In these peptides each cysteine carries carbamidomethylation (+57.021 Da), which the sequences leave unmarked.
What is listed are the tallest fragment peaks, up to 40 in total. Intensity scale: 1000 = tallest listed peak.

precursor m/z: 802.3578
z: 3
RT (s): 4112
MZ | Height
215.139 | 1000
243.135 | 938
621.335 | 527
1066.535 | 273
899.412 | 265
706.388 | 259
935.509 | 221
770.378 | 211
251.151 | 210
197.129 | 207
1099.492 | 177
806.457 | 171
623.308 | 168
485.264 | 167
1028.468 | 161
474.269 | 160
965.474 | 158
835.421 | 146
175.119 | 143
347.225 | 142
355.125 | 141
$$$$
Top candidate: EILEFQNESTDAEEFM(ox)ESLK, probability 0.90
Calculated monoisotopic mass: 2404.0628 Da | Intensity explained: 58% | Bond coverage: 8 of 19 | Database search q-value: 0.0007 | From protein: GTP pyrophosphokinase (relA, O54408) | Residues: 367-386 | Protein's organism: Bacillus subtilis | Measured neutral mass: 2404.052 Da
Annotated peaks: 347.225: y(3) | 623.308: y(5) | 770.378: y(6) | 899.412: y(7) | 1028.468: y(8) | 1099.492: y(9) | 243.135: b(2) | 485.264: b(4) | 835.421: y(7)-CH4SO | 215.139: a(2)

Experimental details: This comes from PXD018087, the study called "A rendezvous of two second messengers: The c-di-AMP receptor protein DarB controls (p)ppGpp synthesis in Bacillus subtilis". The sample is from Bacillus subtilis subsp. subtilis str. 168. The protease here was trypsin. The fragments were produced by HCD.